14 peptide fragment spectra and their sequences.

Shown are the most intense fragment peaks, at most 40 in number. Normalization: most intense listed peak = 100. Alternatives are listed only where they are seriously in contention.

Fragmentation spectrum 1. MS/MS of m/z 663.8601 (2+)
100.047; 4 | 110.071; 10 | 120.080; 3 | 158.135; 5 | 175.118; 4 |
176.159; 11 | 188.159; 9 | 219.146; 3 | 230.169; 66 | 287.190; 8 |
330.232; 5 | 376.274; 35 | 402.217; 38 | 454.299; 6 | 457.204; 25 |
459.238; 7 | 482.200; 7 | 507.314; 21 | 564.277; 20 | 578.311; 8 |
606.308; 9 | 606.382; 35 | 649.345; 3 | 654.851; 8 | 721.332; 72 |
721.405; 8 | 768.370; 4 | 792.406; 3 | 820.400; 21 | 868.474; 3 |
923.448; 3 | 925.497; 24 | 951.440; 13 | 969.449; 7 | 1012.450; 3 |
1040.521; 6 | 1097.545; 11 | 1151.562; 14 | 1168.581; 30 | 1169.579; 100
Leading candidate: (+229.16)-GDGFDVMK(+229.16)
Probability correct: 0.99
Other possibilities: n/a
Fragment ions:
721.332	b5
230.169	cleaved tag
402.217	b2
606.382	y3
376.274	y1
925.497	y6
820.400	b6
507.314	y2
951.440	b7
606.308	b4
721.405	y4
287.190	b1
654.851	precursor-H2O 2+
578.311	a4
459.238	b3
1040.521	y7
120.080	immonium F
923.448	a7
868.474	y5
792.406	a6

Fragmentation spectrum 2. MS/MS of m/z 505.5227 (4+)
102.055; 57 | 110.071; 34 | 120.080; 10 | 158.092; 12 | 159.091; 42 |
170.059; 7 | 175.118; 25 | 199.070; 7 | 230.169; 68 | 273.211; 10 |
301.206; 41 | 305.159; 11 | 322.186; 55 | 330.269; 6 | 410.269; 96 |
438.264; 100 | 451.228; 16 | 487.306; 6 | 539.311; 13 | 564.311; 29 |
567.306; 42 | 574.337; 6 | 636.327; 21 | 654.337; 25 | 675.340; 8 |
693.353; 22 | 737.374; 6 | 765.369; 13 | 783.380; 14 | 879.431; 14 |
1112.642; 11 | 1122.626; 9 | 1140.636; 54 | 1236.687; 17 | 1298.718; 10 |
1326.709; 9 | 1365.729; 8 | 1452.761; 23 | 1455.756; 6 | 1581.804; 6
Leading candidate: (+229.16)-AHESEK(+229.16)WEIEFR
Probability correct: 0.99
Other possibilities: n/a
Fragment ions:
438.264	b2
410.269	a2
230.169	cleaved tag
102.055	immonium E
322.186	y2
1140.636	b6
159.091	immonium W
567.306	b3
301.206	b1
110.071	immonium H
564.311	y4
654.337	b4
175.118	y1
1452.761	y9
693.353	y5
636.327	b4-H2O
1236.687	y7
451.228	y3
879.431	y6
783.380	b5
539.311	a3
765.369	b5-H2O
158.092	y1-NH3
1112.642	a6
305.159	y2-NH3
120.080	immonium F
1298.718	a7
273.211	a1
1326.709	b7
1122.626	b6-H2O
675.340	y5-H2O
1365.729	y8
1455.756	b8
1581.804	y10
487.306	EK(+229.16) internal
574.337	SEK(+229.16) internal

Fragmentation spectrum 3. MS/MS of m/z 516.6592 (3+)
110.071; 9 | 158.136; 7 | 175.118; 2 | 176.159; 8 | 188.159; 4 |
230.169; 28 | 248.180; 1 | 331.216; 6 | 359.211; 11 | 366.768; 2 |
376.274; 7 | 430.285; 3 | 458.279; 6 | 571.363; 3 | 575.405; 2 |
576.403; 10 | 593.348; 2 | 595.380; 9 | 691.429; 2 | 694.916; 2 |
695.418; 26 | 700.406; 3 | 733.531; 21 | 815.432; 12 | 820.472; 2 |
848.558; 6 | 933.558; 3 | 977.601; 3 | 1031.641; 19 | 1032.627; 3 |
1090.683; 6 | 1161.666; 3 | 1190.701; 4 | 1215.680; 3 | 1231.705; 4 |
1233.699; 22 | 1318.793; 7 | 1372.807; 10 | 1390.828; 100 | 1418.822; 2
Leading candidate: (+229.16)-EVLEDK(+229.16)K(+229.16)
Probability correct: 0.99
Other possibilities: n/a
Fragment ions:
230.169	cleaved tag
733.531	y2
815.432	b5
359.211	b1
595.380	y6 2+
376.274	y1
848.558	y3
458.279	b2
1090.683	y5
331.216	a1
700.406	b4
571.363	b3
977.601	y4
430.285	a2

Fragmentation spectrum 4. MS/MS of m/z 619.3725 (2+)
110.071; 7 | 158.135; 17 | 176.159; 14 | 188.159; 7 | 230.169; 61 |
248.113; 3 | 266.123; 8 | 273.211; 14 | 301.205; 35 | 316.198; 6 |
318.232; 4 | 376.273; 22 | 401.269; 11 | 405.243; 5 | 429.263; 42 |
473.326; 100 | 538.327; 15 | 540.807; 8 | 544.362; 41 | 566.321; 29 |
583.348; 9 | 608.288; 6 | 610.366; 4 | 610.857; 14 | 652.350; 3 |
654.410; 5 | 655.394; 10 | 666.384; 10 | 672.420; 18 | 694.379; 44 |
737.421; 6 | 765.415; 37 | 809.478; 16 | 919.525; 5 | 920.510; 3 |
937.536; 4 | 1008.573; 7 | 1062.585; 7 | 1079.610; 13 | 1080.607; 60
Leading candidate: (+229.16)-AQHQAPK(+229.16)
Probability correct: 0.99
Other possibilities: n/a
Fragment ions:
473.326	y2
230.169	cleaved tag
694.379	b4
429.263	b2
544.362	y3
765.415	b5
301.205	b1
566.321	b3
376.273	y1
672.420	y4
809.478	y5
538.327	a3
273.211	a1
610.857	precursor-NH3 2+
401.269	a2
655.394	y4-NH3
666.384	a4
266.123	QH internal
110.071	immonium H
737.421	a5
405.243	y5 2+
654.410	y4-H2O
610.366	precursor-H2O 2+
937.536	y6
920.510	y6-NH3

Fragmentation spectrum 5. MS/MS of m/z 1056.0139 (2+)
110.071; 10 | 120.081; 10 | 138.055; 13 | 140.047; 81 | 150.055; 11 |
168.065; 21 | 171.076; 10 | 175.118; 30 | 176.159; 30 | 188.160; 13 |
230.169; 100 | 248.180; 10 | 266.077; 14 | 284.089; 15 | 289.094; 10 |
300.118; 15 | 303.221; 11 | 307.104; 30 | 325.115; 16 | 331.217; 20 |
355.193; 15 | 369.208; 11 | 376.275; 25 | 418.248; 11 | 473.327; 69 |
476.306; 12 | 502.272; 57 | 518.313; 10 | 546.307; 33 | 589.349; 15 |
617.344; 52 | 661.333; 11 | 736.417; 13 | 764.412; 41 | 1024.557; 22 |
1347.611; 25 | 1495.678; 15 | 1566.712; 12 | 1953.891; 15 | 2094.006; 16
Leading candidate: (+229.16)-TSQAFPTMC(+57.02)AVADNVNR
Probability correct: 0.90
Other possibilities: n/a
Fragment ions:
230.169	cleaved tag
502.272	y4
617.344	b4
764.412	b5
546.307	b3
175.118	y1
1347.611	y12
331.217	b1
589.349	a4
736.417	a5
418.248	b2
303.221	a1
518.313	a3
120.081	immonium F

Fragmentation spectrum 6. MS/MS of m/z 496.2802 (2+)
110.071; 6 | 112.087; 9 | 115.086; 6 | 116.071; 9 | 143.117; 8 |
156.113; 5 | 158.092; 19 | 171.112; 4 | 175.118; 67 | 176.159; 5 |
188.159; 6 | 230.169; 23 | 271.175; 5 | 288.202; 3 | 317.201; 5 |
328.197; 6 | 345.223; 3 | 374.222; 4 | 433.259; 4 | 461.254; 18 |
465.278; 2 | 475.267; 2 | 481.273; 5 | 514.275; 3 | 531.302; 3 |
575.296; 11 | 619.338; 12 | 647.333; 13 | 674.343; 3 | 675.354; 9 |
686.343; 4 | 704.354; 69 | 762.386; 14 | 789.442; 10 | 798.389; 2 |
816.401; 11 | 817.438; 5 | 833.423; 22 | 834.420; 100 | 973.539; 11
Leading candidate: (+229.16)-SGSWGIR
Probability correct: 0.99
Other possibilities: n/a
Fragment ions:
704.354	b5
175.118	y1
230.169	cleaved tag
158.092	y1-NH3
461.254	b3
647.333	b4
619.338	a4
789.442	a6
675.354	y6
112.087	immonium R-NH3
143.117	GI-CO internal
328.197	y3-NH3
317.201	b1
817.438	b6
271.175	y2-NH3
171.112	GI internal
433.259	a3
686.343	b5-H2O
374.222	b2
514.275	y4-NH3
531.302	y4
288.202	y2
345.223	y3

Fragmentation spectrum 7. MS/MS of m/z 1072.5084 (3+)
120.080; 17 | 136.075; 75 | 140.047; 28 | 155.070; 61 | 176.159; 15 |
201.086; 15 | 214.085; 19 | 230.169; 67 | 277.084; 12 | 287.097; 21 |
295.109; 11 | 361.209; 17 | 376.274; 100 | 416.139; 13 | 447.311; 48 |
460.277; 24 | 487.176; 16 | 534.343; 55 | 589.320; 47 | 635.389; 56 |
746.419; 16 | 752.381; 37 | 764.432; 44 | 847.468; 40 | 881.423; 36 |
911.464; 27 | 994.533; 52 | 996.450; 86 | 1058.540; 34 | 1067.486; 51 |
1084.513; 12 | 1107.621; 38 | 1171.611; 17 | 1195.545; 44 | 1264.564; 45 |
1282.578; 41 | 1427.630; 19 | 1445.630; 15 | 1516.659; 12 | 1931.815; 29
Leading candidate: (+229.16)-MVEYEDAQSYAEDNGLLFM(+15.99)ETSAK(+229.16)
Probability correct: 0.99
Other possibilities: n/a
Fragment ions:
376.274	y1
996.450	b6
136.075	immonium Y
230.169	cleaved tag
635.389	y4
534.343	y3
994.533	y7-CH4SO
1067.486	b7
447.311	y2
589.320	b3
1264.564	b9-H2O
1195.545	b8
764.432	y5
1282.578	b9
847.468	y6-CH4SO
1107.621	y8-CH4SO
752.381	b4
881.423	b5
1058.540	y7
1931.815	b15
911.464	y6
460.277	b2
287.097	DNG internal
1427.630	b10-H2O
361.209	b1
120.080	immonium F
1171.611	y8
746.419	y5-H2O
201.086	AE internal
1445.630	b10
416.139	EDNG internal
277.084	M(+15.99)E internal
295.109	FM(+15.99) internal

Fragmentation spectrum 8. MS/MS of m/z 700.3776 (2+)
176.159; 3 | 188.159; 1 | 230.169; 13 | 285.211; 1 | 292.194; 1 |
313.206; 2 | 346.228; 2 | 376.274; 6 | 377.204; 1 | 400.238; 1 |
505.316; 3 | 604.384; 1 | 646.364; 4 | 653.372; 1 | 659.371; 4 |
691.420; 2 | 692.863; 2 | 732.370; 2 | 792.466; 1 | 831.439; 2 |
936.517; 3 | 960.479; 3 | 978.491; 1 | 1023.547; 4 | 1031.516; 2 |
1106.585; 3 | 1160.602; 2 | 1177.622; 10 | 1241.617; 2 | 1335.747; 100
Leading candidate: (+229.16)-M(+15.99)SGSTSVEK(+229.16)
Probability correct: 0.90
Other possibilities: n/a
Fragment ions:
230.169	cleaved tag
376.274	y1
1023.547	y8
936.517	y7
960.479	b8-CH4SO
505.316	y2
691.420	y4
831.439	b7-CH4SO
732.370	b6-CH4SO
792.466	y5
604.384	y3
377.204	b1
400.238	b2-CH4SO

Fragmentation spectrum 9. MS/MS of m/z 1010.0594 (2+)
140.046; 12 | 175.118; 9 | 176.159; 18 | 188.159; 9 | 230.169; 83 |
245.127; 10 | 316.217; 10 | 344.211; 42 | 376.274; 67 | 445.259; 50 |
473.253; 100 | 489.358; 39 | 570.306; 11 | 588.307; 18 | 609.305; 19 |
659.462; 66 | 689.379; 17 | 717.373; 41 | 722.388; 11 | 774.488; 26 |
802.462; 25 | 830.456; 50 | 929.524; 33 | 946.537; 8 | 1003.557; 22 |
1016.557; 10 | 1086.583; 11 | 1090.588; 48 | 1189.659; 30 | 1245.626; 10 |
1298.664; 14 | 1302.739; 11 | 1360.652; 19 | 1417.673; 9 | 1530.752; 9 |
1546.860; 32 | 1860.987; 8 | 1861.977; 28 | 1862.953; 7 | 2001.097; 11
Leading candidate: (+229.16)-NEPFIVSGGDDGILK(+229.16)
Probability correct: 0.99
Other possibilities: n/a
Fragment ions:
473.253	b2
230.169	cleaved tag
376.274	y1
659.462	y4
830.456	b5
445.259	a2
1090.588	y9
344.211	b1
717.373	b4
489.358	y2
929.524	b6
1546.860	y13
1189.659	y10
774.488	y5
802.462	a5
1003.557	y8
1360.652	b11
689.379	a4
1302.739	y11
570.306	b3
245.127	PF internal
1016.557	b7
1245.626	b10
316.217	a1
1417.673	b12
1530.752	b13
946.537	y7

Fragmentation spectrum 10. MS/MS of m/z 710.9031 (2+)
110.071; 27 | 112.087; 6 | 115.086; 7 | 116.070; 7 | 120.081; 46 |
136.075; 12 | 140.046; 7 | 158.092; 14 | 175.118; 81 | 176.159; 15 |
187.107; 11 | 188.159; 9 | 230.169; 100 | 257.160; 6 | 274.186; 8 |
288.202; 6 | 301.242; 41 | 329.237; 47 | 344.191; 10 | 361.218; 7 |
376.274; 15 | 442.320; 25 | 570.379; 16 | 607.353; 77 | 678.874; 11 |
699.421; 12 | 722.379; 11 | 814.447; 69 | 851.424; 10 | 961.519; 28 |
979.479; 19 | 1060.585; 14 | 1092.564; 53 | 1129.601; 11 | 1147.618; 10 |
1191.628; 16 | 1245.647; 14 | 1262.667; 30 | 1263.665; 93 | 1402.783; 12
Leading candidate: (+229.16)-VLQEDFVSVR
Probability correct: 0.99
Other possibilities: n/a
Fragment ions:
230.169	cleaved tag
175.118	y1
607.353	y5
814.447	b5
1092.564	y9
329.237	b1
120.081	immonium F
301.242	a1
961.519	b6
442.320	b2
979.479	y8
570.379	b3
1060.585	b7
158.092	y1-NH3
699.421	b4
187.107	VS internal
1129.601	b8-H2O
722.379	y6
344.191	y3-NH3
851.424	y7
1147.618	b8
274.186	y2
361.218	y3
112.087	immonium R-NH3
257.160	y2-NH3

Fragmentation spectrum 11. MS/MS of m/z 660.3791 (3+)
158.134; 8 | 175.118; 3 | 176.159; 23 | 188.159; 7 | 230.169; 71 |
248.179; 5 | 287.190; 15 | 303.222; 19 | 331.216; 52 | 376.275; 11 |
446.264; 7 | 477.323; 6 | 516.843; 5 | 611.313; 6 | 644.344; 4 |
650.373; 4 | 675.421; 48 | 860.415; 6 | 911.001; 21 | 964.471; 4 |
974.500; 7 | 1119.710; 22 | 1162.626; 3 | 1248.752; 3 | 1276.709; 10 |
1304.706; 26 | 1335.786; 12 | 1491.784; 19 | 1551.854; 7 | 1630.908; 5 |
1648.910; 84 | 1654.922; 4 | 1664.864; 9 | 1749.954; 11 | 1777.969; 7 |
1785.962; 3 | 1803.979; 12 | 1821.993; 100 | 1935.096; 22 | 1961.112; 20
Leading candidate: (+229.16)-TPSESESK(+229.16)PTTK(+229.16)
Probability correct: 0.99
Other possibilities: n/a
Fragment ions:
1648.910	y11
230.169	cleaved tag
331.216	b1
675.421	y4
1304.706	b8
1119.710	y6
303.222	a1
1335.786	y8
376.275	y1
1276.709	a8
1551.854	y10
860.415	b6
477.323	y2
1630.908	y11-H2O
516.843	y5 2+
644.344	b4
1248.752	y7

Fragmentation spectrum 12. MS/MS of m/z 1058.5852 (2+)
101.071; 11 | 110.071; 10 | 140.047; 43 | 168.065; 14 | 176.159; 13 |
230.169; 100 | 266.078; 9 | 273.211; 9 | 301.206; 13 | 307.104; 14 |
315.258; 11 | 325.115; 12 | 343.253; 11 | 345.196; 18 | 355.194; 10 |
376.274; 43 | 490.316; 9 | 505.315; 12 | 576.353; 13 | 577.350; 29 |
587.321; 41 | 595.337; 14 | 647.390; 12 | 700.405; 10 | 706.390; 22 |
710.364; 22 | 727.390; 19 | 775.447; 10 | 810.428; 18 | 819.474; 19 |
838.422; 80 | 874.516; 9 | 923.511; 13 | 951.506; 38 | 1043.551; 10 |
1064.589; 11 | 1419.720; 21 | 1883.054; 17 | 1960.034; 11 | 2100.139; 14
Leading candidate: (+229.16)-IEDLSQQAQVQAAEK(+229.16)
Probability correct: 0.99
Other possibilities: n/a
Fragment ions:
230.169	cleaved tag
376.274	y1
587.321	b3
576.353	y3
647.390	y4
505.315	y2
315.258	a1
101.071	immonium Q
343.253	b1
700.405	b4
775.447	y5
1043.551	b7
874.516	y6

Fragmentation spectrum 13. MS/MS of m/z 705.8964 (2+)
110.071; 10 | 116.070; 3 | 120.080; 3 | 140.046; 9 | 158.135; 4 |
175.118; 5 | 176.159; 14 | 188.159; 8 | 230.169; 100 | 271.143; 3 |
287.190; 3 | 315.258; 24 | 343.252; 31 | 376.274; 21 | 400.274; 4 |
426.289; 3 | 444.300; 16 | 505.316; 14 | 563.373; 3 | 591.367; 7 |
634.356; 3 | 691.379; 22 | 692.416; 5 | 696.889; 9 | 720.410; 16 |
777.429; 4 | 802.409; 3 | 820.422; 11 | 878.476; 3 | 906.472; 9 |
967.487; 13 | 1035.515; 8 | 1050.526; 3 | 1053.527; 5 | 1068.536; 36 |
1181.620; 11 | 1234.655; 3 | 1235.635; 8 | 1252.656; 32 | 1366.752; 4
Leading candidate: (+229.16)-ITFEGEEK(+229.16)
Probability correct: 0.99
Other possibilities: n/a
Fragment ions:
230.169	cleaved tag
1068.536	y7
343.252	b1
315.258	a1
691.379	y4
376.274	y1
444.300	b2
720.410	b4
505.316	y2
967.487	y6
820.422	y5
906.472	b6
696.889	precursor-H2O 2+
1035.515	b7
591.367	b3
692.416	a4
777.429	b5
802.409	y5-H2O
878.476	a6
634.356	y3
1050.526	y7-H2O
120.080	immonium F
563.373	a3
426.289	b2-H2O

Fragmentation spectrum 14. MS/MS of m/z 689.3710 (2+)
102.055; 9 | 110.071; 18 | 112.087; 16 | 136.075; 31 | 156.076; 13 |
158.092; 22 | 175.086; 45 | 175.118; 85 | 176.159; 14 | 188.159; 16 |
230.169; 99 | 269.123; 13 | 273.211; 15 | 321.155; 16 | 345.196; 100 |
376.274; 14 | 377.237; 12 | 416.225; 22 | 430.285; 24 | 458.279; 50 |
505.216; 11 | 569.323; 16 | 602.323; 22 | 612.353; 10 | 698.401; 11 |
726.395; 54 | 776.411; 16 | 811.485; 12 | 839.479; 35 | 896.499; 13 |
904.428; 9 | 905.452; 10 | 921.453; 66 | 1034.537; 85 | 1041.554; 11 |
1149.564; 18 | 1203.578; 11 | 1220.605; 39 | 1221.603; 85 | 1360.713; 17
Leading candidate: (+229.16)-FNGLDELQGR
Probability correct: 0.90
Other possibilities: n/a
Fragment ions:
230.169	cleaved tag
175.118	y1
602.323	y5
158.092	y1-NH3
112.087	immonium R-NH3
776.411	b5
377.237	b1
905.452	b6
102.055	immonium E

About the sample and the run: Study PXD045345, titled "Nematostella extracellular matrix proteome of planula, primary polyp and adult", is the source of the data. Origin (species): Nematostella vectensis. Digestion enzyme: trypsin. MS used: Q Exactive.